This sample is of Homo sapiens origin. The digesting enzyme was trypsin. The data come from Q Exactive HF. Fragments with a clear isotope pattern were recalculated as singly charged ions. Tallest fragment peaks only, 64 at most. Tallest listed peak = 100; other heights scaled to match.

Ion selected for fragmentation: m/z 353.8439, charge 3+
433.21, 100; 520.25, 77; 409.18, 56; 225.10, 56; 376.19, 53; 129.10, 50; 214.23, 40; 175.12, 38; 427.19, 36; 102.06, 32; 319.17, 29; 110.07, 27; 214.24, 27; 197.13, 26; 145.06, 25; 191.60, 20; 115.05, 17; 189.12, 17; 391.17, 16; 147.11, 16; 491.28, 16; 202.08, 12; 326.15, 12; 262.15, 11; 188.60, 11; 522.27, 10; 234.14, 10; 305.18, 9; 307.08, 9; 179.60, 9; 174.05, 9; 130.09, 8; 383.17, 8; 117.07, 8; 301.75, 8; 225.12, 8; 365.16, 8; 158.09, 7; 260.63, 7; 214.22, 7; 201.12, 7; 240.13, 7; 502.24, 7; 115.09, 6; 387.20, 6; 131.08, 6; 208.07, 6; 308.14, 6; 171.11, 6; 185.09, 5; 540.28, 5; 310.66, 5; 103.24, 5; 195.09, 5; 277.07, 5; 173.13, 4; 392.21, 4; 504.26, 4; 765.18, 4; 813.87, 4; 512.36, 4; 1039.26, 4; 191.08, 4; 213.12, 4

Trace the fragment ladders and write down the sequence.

Neutral precursor mass: 1058.510 Da, from m/z 353.8439 at charge 3+.

y ions in order from the C-terminus, measured from water plus a proton (19.018):
y1 175.12: +156.10 = R
y2 262.15: +87.03 = S
y3 319.17: +57.02 = G
y4 376.19: +57.02 = G
y5 433.21: +57.02 = G
y6 520.25: +87.04 = S
Interval from the last y ion to the full peptide (MH+): 539.27 = an unresolved gap

Here is the b series, read from the N-terminus and starting from a proton (1.007):
b2 225.10: +224.09 = possibly H + S (order not shown)
b3 326.15: +101.05 = T
b4 427.19: +101.04 = T
b5 540.28: +113.09 = L/I

These steps get as far as {224.09}TTLSGGGSR, leaving the gaps open. I and L are not distinguished.

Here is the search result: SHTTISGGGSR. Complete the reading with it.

224.09 Da is SH, whose residues add up to 224.091.
Its calculated mass is 1058.510 Da, and the precursor gives 1058.510.

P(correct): 99%
Peak identities: 110.07 -> imm(H); 115.05 -> internal GG; 117.07 -> internal SG-CO; 145.06 -> internal SG; 158.09 -> y1-NH3; 173.13 -> internal IS-CO; 175.12 -> y1; 179.60 -> y4-H2O++; 188.60 -> y4++; 201.12 -> internal IS; 202.08 -> internal SGG; 225.10 -> b2; 260.63 -> y6++; 262.15 -> y2; 308.14 -> b3-H2O; 319.17 -> y3; 326.15 -> b3; 376.19 -> y4; 409.18 -> b4-H2O; 427.19 -> b4; 433.21 -> y5; 502.24 -> y6-H2O; 520.25 -> y6; 522.27 -> b5-H2O; 540.28 -> b5